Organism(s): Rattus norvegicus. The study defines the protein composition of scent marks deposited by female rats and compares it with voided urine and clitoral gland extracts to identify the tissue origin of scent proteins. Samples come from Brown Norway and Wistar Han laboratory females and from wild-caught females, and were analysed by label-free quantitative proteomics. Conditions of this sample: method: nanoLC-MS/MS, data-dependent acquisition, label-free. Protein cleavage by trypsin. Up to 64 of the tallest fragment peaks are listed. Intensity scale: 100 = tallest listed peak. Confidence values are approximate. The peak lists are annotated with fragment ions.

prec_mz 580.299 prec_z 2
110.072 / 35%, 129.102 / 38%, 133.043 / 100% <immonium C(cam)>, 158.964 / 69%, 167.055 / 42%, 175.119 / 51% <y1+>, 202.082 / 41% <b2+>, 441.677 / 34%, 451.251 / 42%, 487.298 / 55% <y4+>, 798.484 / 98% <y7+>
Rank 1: SNC(cam)PTIAQIR
Confidence in the match: fairly high
Close rivals: none close
Modifications: carbamidomethylation on C3 | Molecular formula: C47H82N16O16S | Theoretical neutral mass: 1158.5815 Da